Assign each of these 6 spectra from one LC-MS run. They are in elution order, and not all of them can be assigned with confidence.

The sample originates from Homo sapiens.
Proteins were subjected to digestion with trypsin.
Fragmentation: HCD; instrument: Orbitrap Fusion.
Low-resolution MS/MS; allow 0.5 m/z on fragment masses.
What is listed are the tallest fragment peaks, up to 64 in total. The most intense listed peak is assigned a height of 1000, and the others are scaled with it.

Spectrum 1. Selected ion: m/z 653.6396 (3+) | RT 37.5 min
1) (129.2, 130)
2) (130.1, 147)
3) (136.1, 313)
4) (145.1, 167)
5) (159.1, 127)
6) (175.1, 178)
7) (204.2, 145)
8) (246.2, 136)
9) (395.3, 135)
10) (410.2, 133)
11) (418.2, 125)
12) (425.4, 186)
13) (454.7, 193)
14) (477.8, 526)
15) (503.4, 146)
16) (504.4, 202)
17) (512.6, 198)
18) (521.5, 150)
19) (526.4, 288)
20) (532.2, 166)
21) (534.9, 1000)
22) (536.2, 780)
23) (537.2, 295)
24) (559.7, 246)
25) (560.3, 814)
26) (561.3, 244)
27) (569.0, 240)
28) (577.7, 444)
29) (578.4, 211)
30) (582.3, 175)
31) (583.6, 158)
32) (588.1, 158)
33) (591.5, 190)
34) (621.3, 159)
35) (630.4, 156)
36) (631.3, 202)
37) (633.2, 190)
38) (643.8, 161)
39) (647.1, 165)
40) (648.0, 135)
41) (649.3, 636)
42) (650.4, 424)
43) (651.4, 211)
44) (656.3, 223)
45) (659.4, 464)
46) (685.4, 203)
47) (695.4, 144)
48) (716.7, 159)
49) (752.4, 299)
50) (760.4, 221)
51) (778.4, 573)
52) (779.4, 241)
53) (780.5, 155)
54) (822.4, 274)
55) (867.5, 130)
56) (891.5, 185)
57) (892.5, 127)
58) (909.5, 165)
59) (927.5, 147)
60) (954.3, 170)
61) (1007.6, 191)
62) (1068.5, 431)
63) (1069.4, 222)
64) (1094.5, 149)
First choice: TGVHHYSGN[+0.9840]NIELGTACGK, 0.80
Fragment ions:
1) (129.2, 130) y1-H2O
2) (130.1, 147) ?
3) (136.1, 313) immonium Y
4) (145.1, 167) ?
5) (159.1, 127) b2
6) (175.1, 178) ?
7) (204.2, 145) y2
8) (246.2, 136) ?
9) (395.3, 135) b4
10) (410.2, 133) ?
11) (418.2, 125) ?
12) (425.4, 186) ?
13) (454.7, 193) ?
14) (477.8, 526) b9^2
15) (503.4, 146) y10^2
16) (504.4, 202) ?
17) (512.6, 198) ?
18) (521.5, 150) ?
19) (526.4, 288) ?
20) (532.2, 166) b5
21) (534.9, 1000) b10^2
22) (536.2, 780) y6
23) (537.2, 295) y6 isotope
24) (559.7, 246) ?
25) (560.3, 814) ?
26) (561.3, 244) ?
27) (569.0, 240) ?
28) (577.7, 444) ?
29) (578.4, 211) ?
30) (582.3, 175) ?
31) (583.6, 158) ?
32) (588.1, 158) ?
33) (591.5, 190) b11^2
34) (621.3, 159) ?
35) (630.4, 156) ?
36) (631.3, 202) y7-H2O
37) (633.2, 190) y13^2
38) (643.8, 161) ?
39) (647.1, 165) ?
40) (648.0, 135) ?
41) (649.3, 636) y7
42) (650.4, 424) ?
43) (651.4, 211) ?
44) (656.3, 223) ?
45) (659.4, 464) ?
46) (685.4, 203) ?
47) (695.4, 144) b6
48) (716.7, 159) ?
49) (752.4, 299) ?
50) (760.4, 221) y8-H2O
51) (778.4, 573) y8
52) (779.4, 241) y8 isotope
53) (780.5, 155) ?
54) (822.4, 274) ?
55) (867.5, 130) ?
56) (891.5, 185) y9
57) (892.5, 127) y9 isotope
58) (909.5, 165) ?
59) (927.5, 147) ?
60) (954.3, 170) b9
61) (1007.6, 191) ?
62) (1068.5, 431) b10
63) (1069.4, 222) b10 isotope
64) (1094.5, 149) ?

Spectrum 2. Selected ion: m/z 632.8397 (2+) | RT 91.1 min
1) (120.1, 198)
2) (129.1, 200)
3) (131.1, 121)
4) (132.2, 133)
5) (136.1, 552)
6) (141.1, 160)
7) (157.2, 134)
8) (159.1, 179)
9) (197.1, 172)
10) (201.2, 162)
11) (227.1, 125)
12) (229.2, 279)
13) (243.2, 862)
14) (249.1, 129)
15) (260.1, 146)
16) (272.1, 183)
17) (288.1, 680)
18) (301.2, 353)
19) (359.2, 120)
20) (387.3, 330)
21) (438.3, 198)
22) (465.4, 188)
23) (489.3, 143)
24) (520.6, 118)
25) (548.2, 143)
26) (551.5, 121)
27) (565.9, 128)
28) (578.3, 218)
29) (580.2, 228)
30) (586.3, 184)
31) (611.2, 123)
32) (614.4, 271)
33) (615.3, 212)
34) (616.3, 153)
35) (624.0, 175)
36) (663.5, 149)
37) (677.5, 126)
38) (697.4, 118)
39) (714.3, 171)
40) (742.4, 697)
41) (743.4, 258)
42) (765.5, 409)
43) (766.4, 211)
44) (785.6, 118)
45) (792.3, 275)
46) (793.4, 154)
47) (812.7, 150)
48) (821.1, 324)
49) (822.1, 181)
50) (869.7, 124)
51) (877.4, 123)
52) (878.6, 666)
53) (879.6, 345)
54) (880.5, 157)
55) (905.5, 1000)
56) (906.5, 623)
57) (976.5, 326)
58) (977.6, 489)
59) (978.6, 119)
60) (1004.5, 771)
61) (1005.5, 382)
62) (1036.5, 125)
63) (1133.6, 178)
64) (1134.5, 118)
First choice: (+27.99)-QMVIDVLHPGK, 0.90
From protein: Small ribosomal subunit protein eS24 (RPS24, P62847)
Residues the ladder does not order: D5-V6, P9-K11
Fragment ions:
1) (120.1, 198) ?
2) (129.1, 200) a1 or y1-H2O
3) (131.1, 121) ?
4) (132.2, 133) ?
5) (136.1, 552) ?
6) (141.1, 160) ?
7) (157.2, 134) b1
8) (159.1, 179) ?
9) (197.1, 172) ?
10) (201.2, 162) ?
11) (227.1, 125) ?
12) (229.2, 279) ?
13) (243.2, 862) ?
14) (249.1, 129) ?
15) (260.1, 146) a2
16) (272.1, 183) ?
17) (288.1, 680) b2
18) (301.2, 353) y3
19) (359.2, 120) a3
20) (387.3, 330) b3
21) (438.3, 198) y4
22) (465.4, 188) ?
23) (489.3, 143) ?
24) (520.6, 118) ?
25) (548.2, 143) ?
26) (551.5, 121) ?
27) (565.9, 128) ?
28) (578.3, 218) ?
29) (580.2, 228) ?
30) (586.3, 184) ?
31) (611.2, 123) ?
32) (614.4, 271) ?
33) (615.3, 212) ?
34) (616.3, 153) ?
35) (624.0, 175) parent-H2O^2
36) (663.5, 149) ?
37) (677.5, 126) ?
38) (697.4, 118) b6-NH3
39) (714.3, 171) b6
40) (742.4, 697) ?
41) (743.4, 258) ?
42) (765.5, 409) y7
43) (766.4, 211) y7 isotope
44) (785.6, 118) ?
45) (792.3, 275) ?
46) (793.4, 154) ?
47) (812.7, 150) ?
48) (821.1, 324) ?
49) (822.1, 181) ?
50) (869.7, 124) ?
51) (877.4, 123) ?
52) (878.6, 666) y8
53) (879.6, 345) y8 isotope
54) (880.5, 157) ?
55) (905.5, 1000) ?
56) (906.5, 623) ?
57) (976.5, 326) ?
58) (977.6, 489) y9
59) (978.6, 119) y9 isotope
60) (1004.5, 771) ?
61) (1005.5, 382) ?
62) (1036.5, 125) ?
63) (1133.6, 178) ?
64) (1134.5, 118) ?

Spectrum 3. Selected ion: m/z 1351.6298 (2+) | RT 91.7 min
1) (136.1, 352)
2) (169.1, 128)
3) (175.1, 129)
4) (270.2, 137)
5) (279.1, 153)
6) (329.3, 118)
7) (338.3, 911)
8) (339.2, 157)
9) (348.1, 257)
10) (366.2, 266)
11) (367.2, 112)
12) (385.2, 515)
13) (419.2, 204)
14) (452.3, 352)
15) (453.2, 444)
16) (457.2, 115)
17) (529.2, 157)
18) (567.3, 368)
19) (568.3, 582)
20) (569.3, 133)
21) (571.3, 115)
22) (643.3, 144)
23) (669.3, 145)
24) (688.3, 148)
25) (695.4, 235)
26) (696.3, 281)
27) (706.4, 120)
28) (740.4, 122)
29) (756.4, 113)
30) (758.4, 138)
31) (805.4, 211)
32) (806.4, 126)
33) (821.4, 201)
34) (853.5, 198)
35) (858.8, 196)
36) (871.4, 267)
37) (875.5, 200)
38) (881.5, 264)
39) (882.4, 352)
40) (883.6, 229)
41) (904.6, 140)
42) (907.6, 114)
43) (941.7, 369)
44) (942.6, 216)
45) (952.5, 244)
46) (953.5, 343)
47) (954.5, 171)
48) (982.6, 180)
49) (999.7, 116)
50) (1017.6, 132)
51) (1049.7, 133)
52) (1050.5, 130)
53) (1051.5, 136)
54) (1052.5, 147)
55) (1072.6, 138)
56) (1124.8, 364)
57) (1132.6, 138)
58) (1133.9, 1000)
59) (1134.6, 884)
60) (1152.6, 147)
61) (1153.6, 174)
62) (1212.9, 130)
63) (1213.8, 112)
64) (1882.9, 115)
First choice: YDSAPATDGSGTALGWTVAWKN(+0.98)NYR, 0.55; alternatively YDSAPATDGSGTALGWTVAWKNN(+0.98)YR, 0.45
From protein: Streptavidin (P22629)
Fragment ions (best match):
1) (136.1, 352) ?
2) (169.1, 128) ?
3) (175.1, 129) y1
4) (270.2, 137) ?
5) (279.1, 153) b2
6) (329.3, 118) ?
7) (338.3, 911) y2
8) (339.2, 157) ?
9) (348.1, 257) b3-H2O
10) (366.2, 266) b3
11) (367.2, 112) ?
12) (385.2, 515) ?
13) (419.2, 204) b4-H2O
14) (452.3, 352) y3
15) (453.2, 444) ?
16) (457.2, 115) ?
17) (529.2, 157) ?
18) (567.3, 368) y4
19) (568.3, 582) ?
20) (569.3, 133) ?
21) (571.3, 115) ?
22) (643.3, 144) ?
23) (669.3, 145) ?
24) (688.3, 148) b7-H2O
25) (695.4, 235) y5
26) (696.3, 281) ?
27) (706.4, 120) b7
28) (740.4, 122) ?
29) (756.4, 113) ?
30) (758.4, 138) ?
31) (805.4, 211) ?
32) (806.4, 126) ?
33) (821.4, 201) b8
34) (853.5, 198) ?
35) (858.8, 196) ?
36) (871.4, 267) ?
37) (875.5, 200) ?
38) (881.5, 264) y6
39) (882.4, 352) ?
40) (883.6, 229) ?
41) (904.6, 140) ?
42) (907.6, 114) ?
43) (941.7, 369) y17^2
44) (942.6, 216) ?
45) (952.5, 244) y7
46) (953.5, 343) ?
47) (954.5, 171) ?
48) (982.6, 180) ?
49) (999.7, 116) ?
50) (1017.6, 132) ?
51) (1049.7, 133) y19^2
52) (1050.5, 130) ?
53) (1051.5, 136) y8
54) (1052.5, 147) ?
55) (1072.6, 138) ?
56) (1124.8, 364) y21-H2O^2
57) (1132.6, 138) ?
58) (1133.9, 1000) y21^2
59) (1134.6, 884) ?
60) (1152.6, 147) y9
61) (1153.6, 174) ?
62) (1212.9, 130) y23^2
63) (1213.8, 112) ?
64) (1882.9, 115) ?

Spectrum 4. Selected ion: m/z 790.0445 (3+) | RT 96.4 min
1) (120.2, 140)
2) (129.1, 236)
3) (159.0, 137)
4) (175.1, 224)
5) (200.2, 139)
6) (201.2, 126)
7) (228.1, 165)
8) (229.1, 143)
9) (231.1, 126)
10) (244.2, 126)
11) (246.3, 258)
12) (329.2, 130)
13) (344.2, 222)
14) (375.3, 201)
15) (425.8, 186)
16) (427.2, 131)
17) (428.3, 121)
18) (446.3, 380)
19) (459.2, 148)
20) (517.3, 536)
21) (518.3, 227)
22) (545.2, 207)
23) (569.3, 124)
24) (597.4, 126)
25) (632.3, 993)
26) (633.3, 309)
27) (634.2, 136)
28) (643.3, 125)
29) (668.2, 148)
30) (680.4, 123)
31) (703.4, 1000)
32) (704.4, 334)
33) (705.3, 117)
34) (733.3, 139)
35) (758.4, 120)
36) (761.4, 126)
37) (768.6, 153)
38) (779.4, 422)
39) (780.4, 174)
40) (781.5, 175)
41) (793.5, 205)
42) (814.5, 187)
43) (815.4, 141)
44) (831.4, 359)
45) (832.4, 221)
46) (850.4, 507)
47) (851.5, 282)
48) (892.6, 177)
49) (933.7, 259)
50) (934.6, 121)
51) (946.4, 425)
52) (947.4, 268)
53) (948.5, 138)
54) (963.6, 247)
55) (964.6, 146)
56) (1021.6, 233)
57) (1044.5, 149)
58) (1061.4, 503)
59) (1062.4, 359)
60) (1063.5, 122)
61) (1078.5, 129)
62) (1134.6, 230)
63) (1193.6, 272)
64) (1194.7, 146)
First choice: KISCLSFALDDLDDQADAAEAR at M+1, 0.90
From protein: Protein FAM50B (FAM50B, Q9Y247)
Fragment ions:
1) (120.2, 140) immonium F
2) (129.1, 236) ?
3) (159.0, 137) ?
4) (175.1, 224) y1
5) (200.2, 139) ?
6) (201.2, 126) ?
7) (228.1, 165) y2-H2O
8) (229.1, 143) ?
9) (231.1, 126) ?
10) (244.2, 126) ?
11) (246.3, 258) y2
12) (329.2, 130) b3
13) (344.2, 222) ?
14) (375.3, 201) y3
15) (425.8, 186) b8^2
16) (427.2, 131) ?
17) (428.3, 121) ?
18) (446.3, 380) y4
19) (459.2, 148) ?
20) (517.3, 536) y5
21) (518.3, 227) y5 isotope
22) (545.2, 207) b5
23) (569.3, 124) ?
24) (597.4, 126) b11^2
25) (632.3, 993) y6 or b6
26) (633.3, 309) ?
27) (634.2, 136) ?
28) (643.3, 125) ?
29) (668.2, 148) ?
30) (680.4, 123) ?
31) (703.4, 1000) y7
32) (704.4, 334) y7 isotope
33) (705.3, 117) ?
34) (733.3, 139) ?
35) (758.4, 120) ?
36) (761.4, 126) b7-H2O
37) (768.6, 153) ?
38) (779.4, 422) b7
39) (780.4, 174) b7 isotope
40) (781.5, 175) ?
41) (793.5, 205) ?
42) (814.5, 187) ?
43) (815.4, 141) ?
44) (831.4, 359) y8
45) (832.4, 221) ?
46) (850.4, 507) b8
47) (851.5, 282) b8 isotope
48) (892.6, 177) ?
49) (933.7, 259) ?
50) (934.6, 121) ?
51) (946.4, 425) y9
52) (947.4, 268) y9 isotope
53) (948.5, 138) ?
54) (963.6, 247) b9
55) (964.6, 146) b9 isotope
56) (1021.6, 233) ?
57) (1044.5, 149) ?
58) (1061.4, 503) y10
59) (1062.4, 359) y10 isotope
60) (1063.5, 122) ?
61) (1078.5, 129) b10
62) (1134.6, 230) ?
63) (1193.6, 272) b11
64) (1194.7, 146) b11 isotope

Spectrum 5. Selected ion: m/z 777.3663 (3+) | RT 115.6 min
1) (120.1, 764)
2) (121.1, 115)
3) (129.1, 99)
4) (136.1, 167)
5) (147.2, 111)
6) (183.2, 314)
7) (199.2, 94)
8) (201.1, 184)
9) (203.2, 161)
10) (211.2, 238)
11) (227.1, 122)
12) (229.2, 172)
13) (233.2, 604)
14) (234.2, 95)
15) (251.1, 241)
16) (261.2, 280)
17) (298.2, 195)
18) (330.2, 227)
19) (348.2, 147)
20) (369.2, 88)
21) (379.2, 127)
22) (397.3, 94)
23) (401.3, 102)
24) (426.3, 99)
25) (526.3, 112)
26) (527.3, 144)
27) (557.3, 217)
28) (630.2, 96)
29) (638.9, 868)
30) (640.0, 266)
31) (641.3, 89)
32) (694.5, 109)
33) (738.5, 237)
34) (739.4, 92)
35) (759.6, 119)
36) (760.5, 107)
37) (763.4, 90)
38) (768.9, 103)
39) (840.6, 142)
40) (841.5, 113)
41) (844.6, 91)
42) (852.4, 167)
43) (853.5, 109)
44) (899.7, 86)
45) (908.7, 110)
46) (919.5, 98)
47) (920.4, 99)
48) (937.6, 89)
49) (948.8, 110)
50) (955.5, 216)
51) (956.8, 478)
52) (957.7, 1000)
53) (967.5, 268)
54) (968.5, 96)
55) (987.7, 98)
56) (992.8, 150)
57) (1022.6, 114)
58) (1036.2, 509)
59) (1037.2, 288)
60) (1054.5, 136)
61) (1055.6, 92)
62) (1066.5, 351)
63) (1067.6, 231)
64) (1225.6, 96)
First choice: not identified

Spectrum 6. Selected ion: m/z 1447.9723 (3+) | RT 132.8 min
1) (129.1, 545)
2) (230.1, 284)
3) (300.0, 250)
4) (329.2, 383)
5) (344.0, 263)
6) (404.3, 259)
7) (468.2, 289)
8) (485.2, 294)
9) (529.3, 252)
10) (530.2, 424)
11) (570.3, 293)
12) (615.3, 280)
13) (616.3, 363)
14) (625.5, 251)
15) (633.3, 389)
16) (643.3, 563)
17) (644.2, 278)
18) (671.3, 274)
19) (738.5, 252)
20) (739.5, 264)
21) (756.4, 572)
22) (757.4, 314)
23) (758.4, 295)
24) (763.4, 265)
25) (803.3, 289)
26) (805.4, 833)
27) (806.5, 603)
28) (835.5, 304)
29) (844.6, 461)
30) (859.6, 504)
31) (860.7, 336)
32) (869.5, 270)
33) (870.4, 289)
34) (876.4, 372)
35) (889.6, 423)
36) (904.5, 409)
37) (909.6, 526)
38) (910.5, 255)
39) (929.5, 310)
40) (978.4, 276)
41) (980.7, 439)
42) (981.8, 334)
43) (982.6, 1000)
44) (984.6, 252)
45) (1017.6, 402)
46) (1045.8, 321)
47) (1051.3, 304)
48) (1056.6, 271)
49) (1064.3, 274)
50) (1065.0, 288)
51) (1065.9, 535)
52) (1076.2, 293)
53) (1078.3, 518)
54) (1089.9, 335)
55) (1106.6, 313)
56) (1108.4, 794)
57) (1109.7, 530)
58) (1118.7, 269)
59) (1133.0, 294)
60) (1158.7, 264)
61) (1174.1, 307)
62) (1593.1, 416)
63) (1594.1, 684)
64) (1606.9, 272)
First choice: KISSLSFTLEEEEEGGEEEEEAAMYEEEMEREEITTK at M+1, 0.90
From protein: Protein FAM50A (FAM50A, Q14320)
Residues the ladder does not order: K1-S3, S4-L5, T8-E10, E11-E18, M24-E27, E28-E30, R31-K37
Fragment ions:
1) (129.1, 545) y1-H2O
2) (230.1, 284) y2-H2O
3) (300.0, 250) ?
4) (329.2, 383) b3
5) (344.0, 263) ?
6) (404.3, 259) ?
7) (468.2, 289) ?
8) (485.2, 294) ?
9) (529.3, 252) b5
10) (530.2, 424) ?
11) (570.3, 293) ?
12) (615.3, 280) ?
13) (616.3, 363) b6
14) (625.5, 251) ?
15) (633.3, 389) y10^2
16) (643.3, 563) ?
17) (644.2, 278) ?
18) (671.3, 274) ?
19) (738.5, 252) ?
20) (739.5, 264) ?
21) (756.4, 572) ?
22) (757.4, 314) ?
23) (758.4, 295) ?
24) (763.4, 265) b7
25) (803.3, 289) ?
26) (805.4, 833) ?
27) (806.5, 603) ?
28) (835.5, 304) ?
29) (844.6, 461) ?
30) (859.6, 504) ?
31) (860.7, 336) ?
32) (869.5, 270) ?
33) (870.4, 289) ?
34) (876.4, 372) y7
35) (889.6, 423) ?
36) (904.5, 409) ?
37) (909.6, 526) y14^2
38) (910.5, 255) ?
39) (929.5, 310) ?
40) (978.4, 276) ?
41) (980.7, 439) y16^2
42) (981.8, 334) ?
43) (982.6, 1000) ?
44) (984.6, 252) ?
45) (1017.6, 402) ?
46) (1045.8, 321) ?
47) (1051.3, 304) ?
48) (1056.6, 271) ?
49) (1064.3, 274) ?
50) (1065.0, 288) ?
51) (1065.9, 535) ?
52) (1076.2, 293) ?
53) (1078.3, 518) ?
54) (1089.9, 335) ?
55) (1106.6, 313) b10
56) (1108.4, 794) ?
57) (1109.7, 530) y18^2
58) (1118.7, 269) ?
59) (1133.0, 294) ?
60) (1158.7, 264) ?
61) (1174.1, 307) y19^2
62) (1593.1, 416) ?
63) (1594.1, 684) ?
64) (1606.9, 272) ?